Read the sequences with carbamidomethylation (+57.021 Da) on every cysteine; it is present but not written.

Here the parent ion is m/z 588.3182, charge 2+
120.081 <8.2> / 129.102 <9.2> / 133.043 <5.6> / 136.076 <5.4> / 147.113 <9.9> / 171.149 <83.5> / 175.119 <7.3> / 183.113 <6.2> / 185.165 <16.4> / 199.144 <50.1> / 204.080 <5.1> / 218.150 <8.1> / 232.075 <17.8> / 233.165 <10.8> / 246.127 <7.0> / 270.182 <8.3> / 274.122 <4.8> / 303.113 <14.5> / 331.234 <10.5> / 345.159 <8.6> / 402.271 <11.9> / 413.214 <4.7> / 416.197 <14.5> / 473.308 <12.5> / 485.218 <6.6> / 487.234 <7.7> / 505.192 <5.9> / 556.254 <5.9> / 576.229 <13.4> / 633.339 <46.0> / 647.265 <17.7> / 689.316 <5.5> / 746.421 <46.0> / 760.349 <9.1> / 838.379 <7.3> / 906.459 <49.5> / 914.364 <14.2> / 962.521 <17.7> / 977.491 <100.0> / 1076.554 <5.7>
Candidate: VVACICAALAK
Estimated confidence: 0.99
Modifications: only the fixed ones
Elemental formula: C50H90N14O14S2
Monoisotopic mass: 1174.6202 Da
Precursor error: +1.4 ppm
Cleavages seen: 10 of 10
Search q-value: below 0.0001
Observed mass: 1174.622 Da
Order not fixed by the main ion series: none
Interpreted peaks: [(147.113, "y1"), (218.150, "y2"), (331.234, "y3"), (402.271, "y4"), (473.308, "y5"), (633.339, "y6"), (746.421, "y7"), (906.459, "y8"), (977.491, "y9"), (1076.554, "y10"), (199.144, "b2"), (270.182, "b3"), (129.102, "y1-H2O"), (171.149, "a2"), (204.080, "internal AC-CO"), (232.075, "internal AC"), (246.127, "internal CI-CO"), (274.122, "internal CI"), (303.113, "internal CAA"), (345.159, "internal ACI"), (416.197, "internal ICAA"), (505.192, "internal ACIC"), (133.043, "imm. C(cam)")]

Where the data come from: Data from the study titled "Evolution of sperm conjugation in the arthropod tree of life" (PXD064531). Sample conditions: organism: Cuerna striata; material: spermatostyles (pooled from several males); extract: SDS-PAGE gel slice, in-gel tryptic digest; fraction: gel slice 2. The protein sample was treated with trypsin for digestion. Spectrometer: Orbitrap Fusion Lumos.